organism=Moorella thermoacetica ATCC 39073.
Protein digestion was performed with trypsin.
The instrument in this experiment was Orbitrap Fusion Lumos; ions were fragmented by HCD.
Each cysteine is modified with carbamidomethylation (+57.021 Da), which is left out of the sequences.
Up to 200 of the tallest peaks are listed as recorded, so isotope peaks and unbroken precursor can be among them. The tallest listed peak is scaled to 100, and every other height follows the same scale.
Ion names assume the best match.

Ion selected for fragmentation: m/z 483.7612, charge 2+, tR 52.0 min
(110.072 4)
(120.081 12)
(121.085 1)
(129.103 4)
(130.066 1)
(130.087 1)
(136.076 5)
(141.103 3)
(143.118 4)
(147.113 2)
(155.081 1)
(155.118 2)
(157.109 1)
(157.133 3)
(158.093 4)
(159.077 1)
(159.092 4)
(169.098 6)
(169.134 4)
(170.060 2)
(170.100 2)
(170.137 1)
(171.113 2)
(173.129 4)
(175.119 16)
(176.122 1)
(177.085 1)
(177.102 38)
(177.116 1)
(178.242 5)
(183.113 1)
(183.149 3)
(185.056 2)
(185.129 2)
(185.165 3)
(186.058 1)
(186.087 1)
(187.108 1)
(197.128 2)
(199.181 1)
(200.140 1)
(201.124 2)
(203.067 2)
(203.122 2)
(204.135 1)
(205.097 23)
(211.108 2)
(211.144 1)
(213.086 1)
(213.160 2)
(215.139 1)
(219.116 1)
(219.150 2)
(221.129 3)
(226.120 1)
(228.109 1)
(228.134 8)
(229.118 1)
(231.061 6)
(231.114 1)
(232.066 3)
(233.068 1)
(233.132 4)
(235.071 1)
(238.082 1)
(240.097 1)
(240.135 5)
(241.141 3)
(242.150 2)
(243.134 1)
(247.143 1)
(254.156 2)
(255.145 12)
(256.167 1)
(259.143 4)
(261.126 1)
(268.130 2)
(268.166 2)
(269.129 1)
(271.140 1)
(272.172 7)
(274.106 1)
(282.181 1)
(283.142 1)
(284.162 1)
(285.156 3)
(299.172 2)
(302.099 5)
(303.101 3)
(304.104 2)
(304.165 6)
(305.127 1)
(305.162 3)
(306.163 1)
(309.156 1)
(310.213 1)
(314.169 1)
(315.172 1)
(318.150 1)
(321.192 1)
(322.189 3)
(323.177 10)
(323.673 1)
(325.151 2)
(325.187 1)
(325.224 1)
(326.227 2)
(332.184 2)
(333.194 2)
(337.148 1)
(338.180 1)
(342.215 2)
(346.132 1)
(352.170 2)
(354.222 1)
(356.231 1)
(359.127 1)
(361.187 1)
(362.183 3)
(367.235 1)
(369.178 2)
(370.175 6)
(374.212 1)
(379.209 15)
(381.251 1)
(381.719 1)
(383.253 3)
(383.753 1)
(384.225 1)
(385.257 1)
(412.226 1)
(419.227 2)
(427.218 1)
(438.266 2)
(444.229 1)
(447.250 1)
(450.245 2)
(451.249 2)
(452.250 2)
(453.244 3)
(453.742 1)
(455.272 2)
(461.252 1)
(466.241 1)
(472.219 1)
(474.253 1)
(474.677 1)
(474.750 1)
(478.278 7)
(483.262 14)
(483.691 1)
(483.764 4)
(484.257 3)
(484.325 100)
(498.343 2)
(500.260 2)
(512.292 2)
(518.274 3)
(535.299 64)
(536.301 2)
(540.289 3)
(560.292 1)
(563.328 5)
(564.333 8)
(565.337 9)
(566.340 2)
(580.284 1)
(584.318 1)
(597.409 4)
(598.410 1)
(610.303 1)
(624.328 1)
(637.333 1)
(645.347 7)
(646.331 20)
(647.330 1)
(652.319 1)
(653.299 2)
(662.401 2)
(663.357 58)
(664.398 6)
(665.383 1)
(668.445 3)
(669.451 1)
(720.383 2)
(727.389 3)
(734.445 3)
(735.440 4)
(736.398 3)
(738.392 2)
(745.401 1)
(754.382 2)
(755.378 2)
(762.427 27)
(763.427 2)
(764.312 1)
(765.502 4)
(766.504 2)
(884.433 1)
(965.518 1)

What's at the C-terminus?
Arginine, R.

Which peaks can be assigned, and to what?
120.081: F immonium, 121.085: F immonium isotope, 157.109: y1-H2O, 158.093: y1-NH3, 175.119: y1, 176.122: y1 isotope, 177.102: a2, 186.087: internal QG, 200.140: internal VQ-CO, 205.097: b2, 219.150: internal FV-CO, 228.134: internal VQ, 247.143: internal FV, 285.156: internal VQG, 304.165: b3, 305.162: y2-NH3, 306.163: y2-NH3 isotope, 322.189: y2, 323.673: y6-NH3²⁺, 332.184: y6²⁺, 361.187: internal GVGF, 362.183: y3-NH3, 379.209: y3, 381.719: y7²⁺, 384.225: internal VQGV, 461.252: y4-NH3, 472.219: b5-NH3, 478.278: y4, 483.764: precursor²⁺, 518.274: y5-NH3, 535.299: y5, 536.301: y5 isotope, 646.331: y6-NH3, 647.330: y6-NH3 isotope, 663.357: y6, 745.401: y7-NH3, 762.427: y7, 763.427: y7 isotope

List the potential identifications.
GFVQGVGFR
Estimated probability: 0.99
Likely co-fragmented peptide: DDAVIQFR, charge 2, m/z 482.25; its peaks: 231.061: b2, 302.099: b3, 450.245: y3, 563.328: y4, 662.401: y5